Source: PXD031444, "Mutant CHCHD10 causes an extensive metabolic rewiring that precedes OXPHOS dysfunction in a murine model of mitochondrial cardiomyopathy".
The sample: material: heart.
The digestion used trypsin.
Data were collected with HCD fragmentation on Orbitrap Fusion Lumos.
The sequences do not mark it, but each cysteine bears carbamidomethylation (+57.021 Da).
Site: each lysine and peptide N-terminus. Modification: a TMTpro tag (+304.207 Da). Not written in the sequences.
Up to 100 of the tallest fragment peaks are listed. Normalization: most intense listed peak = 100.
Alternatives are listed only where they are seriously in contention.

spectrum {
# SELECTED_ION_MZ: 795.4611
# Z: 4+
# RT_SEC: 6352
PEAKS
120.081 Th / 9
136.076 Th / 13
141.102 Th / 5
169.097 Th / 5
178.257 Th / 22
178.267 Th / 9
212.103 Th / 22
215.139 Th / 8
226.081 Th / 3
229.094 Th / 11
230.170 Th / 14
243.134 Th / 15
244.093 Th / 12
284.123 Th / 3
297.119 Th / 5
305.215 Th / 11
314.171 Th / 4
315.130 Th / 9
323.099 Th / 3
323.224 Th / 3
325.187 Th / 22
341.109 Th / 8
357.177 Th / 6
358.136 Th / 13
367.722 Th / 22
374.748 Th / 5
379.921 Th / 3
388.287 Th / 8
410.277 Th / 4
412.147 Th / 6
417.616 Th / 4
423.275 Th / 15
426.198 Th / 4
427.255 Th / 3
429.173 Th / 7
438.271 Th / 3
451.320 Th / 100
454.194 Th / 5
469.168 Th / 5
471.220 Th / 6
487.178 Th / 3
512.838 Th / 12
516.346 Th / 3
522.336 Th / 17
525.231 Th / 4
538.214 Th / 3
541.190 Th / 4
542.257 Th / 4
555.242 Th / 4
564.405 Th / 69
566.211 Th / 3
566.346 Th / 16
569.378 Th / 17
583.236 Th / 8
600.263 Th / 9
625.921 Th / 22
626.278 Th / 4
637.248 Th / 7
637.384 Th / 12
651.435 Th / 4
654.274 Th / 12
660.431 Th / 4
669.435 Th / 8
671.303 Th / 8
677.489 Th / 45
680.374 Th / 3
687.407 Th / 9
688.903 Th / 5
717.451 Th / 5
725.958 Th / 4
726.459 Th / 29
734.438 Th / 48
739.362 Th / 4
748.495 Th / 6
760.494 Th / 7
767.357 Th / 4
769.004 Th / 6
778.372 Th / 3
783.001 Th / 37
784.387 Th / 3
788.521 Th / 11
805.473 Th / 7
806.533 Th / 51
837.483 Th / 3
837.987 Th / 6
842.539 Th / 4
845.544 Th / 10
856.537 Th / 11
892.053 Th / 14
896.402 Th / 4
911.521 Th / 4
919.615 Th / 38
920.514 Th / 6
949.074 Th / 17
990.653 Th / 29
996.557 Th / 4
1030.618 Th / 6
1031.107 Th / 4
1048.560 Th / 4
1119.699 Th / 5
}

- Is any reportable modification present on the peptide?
  The answer is no.

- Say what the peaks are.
  451.320 y1, 566.346 y2, 637.384 y3, 734.438 y4, 367.722 y4²⁺, 805.473 y5, 1048.560 y8, 512.838 b4²⁺, 569.378 b5²⁺, 625.921 b6²⁺, 669.435 b7²⁺, 726.459 b8²⁺, 783.001 b9²⁺, 856.537 b10²⁺, 892.053 b11²⁺, 949.074 b12²⁺, 660.431 b7-H2O²⁺, 717.451 b8-H2O²⁺, 244.093 internal-GAD, 284.123 internal-DAP, 315.130 internal-AGAD, 120.081 imm. F, 136.076 imm. Y, 305.215 cleaved tag

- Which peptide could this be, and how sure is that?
  SSLKLLSNLFANYAGADAPADK (0.90)

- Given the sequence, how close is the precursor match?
  With a calculated m/z of 795.4537, the error comes to +9.3 ppm.

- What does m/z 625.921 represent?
  That peak, m/z 625.921, is b6²⁺: the first 6 residues (SSLKLL), charge 2+.

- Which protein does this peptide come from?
  Myosin-7 (Myh7, Q91Z83), residues 612 to 633.

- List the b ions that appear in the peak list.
  b4, b5, b6, b7, b8, b9, b10, b11 and b12.